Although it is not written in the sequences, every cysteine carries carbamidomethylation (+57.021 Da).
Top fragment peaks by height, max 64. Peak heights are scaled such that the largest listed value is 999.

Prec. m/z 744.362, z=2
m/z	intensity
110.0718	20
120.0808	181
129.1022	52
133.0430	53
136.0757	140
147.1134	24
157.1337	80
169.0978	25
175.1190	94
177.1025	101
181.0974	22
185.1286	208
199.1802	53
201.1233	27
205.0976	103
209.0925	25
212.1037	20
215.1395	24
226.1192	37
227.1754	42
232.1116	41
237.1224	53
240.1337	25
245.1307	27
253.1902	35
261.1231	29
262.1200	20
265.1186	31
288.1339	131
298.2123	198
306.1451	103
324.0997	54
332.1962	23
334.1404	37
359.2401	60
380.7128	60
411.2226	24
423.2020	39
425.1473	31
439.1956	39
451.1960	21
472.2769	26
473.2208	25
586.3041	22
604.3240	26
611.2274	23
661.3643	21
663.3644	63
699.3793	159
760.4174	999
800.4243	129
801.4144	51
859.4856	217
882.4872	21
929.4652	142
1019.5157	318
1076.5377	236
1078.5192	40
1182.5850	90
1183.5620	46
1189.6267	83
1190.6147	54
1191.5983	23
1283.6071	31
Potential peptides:
1. GFTYCVPPFMIR (almost certain, 99%)
Modifications: only the fixed ones | Chemical formula: C70H102N16O16S2 | Calculated monoisotopic mass: 1486.7101 Da | Share of listed intensity explained: 56% | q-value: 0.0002 | Source protein: Serine--tRNA ligase (serS, B0MH54) | Location: 193-204 | Taxon: Anaerostipes caccae | Precursor neutral mass: 1486.709 Da | Residues whose order the peaks leave open: G1-F2, P8-I11
Annotation: 760.42 (y6), 1019.52 (y8), 859.49 (y7), 120.08 (imm F), 136.08 (imm Y), 288.13 (b3-H2O), 205.10 (b2), 306.15 (b3), 177.10 (a2), 175.12 (y1), 1182.59 (y9), 663.36 (y5), 380.71 (y6^2+), 324.10 (int YC), 133.04 (imm C(cam)), 237.12 (int TY-CO), 425.15 (int TYC), 265.12 (int TY), 245.13 (int PF), 473.22 (int PPFM), 611.23 (b5-H2O), 586.30 (int PPFMI), 451.20 (b4-H2O)
Likely co-fragmented peptide: ALLLFETPQDALR (2+), giving 185.13 (b2), 298.21 (b3), 359.24 (y3), 699.38 (y6), 800.42 (y7), 929.47 (y8), 1076.54 (y9), 1189.63 (y10)

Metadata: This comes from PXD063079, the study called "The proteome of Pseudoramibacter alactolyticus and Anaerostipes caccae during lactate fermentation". Organisms in this study: Anaerostipes caccae and Pseudoramibacter alactolyticus. The sample: material: cells; time: mid-exponential phase. Digestion protease: trypsin. The spectra come from Q Exactive, and fragmentation was by HCD.